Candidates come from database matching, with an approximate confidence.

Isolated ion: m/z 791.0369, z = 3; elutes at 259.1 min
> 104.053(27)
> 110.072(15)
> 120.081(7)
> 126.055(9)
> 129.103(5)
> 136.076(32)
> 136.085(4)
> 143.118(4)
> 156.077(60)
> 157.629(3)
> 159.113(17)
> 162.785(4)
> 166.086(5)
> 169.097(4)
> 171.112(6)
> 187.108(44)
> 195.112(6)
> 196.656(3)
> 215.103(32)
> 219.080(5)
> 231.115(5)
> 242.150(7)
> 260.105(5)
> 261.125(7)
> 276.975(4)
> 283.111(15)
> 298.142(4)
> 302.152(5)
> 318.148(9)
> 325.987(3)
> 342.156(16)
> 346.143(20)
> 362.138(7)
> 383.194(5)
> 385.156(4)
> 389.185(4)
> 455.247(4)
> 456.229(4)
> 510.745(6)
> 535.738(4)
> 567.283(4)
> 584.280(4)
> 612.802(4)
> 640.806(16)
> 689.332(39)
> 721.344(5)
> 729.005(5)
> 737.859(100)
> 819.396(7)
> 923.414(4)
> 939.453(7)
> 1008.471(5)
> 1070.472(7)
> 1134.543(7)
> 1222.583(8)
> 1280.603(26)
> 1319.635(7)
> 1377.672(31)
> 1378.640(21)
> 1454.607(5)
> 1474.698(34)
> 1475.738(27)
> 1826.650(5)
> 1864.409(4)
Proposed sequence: DVMAGLM[Oxidation]YPPPLYDAHELWH
Reliability: 70%
Competing matches: DVM[Oxidation]AGLMYPPPLYDAHELWH 30%
Protein: Annexin A10 (ANXA10, Q9UJ72); Position in protein: 81-100; Taxon: Homo sapiens; Measured neutral mass: 2370.089 Da
Fragment annotation (best match):
* 104.053 = immonium M
* 110.072 = immonium H
* 136.076 = immonium Y
* 143.118 = GL-CO internal
* 156.077 = y1+
* 171.112 = GL internal
* 187.108 = a2+
* 195.112 = PP internal
* 215.103 = b2+
* 231.115 = VM internal
* 242.150 = AGL internal
* 260.105 = MAG internal
* 261.125 = LM[Oxidation] internal
* 302.152 = VMA internal
* 318.148 = a3+
* 342.156 = y2+
* 346.143 = b3+
* 389.185 = AGLM[Oxidation] internal
* 535.738 = y8++
* 584.280 = y4+
* 640.806 = y10++
* 689.332 = y11++
* 721.344 = y5+
* 737.859 = y12++
* 819.396 = y13++
* 1070.472 = y8+
* 1280.603 = y10+
* 1474.698 = y12+

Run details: In terms of species, the sample is from Homo sapiens. How were the ions fragmented? By HCD.